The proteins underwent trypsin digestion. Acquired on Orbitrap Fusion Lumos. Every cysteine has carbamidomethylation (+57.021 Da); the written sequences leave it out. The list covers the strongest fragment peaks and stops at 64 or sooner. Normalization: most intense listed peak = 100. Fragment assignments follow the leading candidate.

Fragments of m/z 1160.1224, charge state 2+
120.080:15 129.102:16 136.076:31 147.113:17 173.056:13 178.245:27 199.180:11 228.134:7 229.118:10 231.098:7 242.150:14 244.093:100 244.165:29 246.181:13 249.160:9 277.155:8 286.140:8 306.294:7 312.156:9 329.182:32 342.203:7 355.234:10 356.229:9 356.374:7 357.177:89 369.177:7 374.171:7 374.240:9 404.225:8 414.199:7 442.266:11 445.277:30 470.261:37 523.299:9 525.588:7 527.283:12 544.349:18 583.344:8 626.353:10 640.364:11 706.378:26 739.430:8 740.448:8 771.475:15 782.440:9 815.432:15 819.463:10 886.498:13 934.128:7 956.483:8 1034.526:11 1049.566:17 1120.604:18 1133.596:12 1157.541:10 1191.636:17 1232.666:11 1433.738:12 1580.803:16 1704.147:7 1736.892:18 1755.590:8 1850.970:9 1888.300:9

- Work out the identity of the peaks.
  120.08 [imm(F)] | 129.10 [y1-18] | 136.08 [imm(Y)] | 147.11 [y1] | 173.06 [b2] | 228.13 [int NL] | 242.15 [int GAI] | 244.09 [b3] | 246.18 [y2] | 329.18 [a4] | 355.23 [int GAII] | 356.23 [y3-18] | 357.18 [b4] | 374.24 [y3] | 442.27 [a5] | 445.28 [y4] | 470.26 [b5] | 544.35 [y5] | 583.34 [b6] | 640.36 [b7] | 739.43 [b8] | 771.48 [y7] | 886.50 [b9] | 1049.57 [y9] | 1120.60 [y10] | 1191.64 [y11] | 1433.74 [b14] | 1580.80 [y14] | 1736.89 [y16]

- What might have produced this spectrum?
  DGAIIIGVFNQAAYDNLVAQVK, very strong

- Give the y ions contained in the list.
  y1, y2, y3, y4, y5, y7, y9, y10, y11, y14 and y16.

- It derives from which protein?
  Lipoprotein (CUC04_07570, A0A2G9II81), residues 127 to 148 (not unique: other genes encoding it, 12).

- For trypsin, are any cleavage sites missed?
  No missed sites.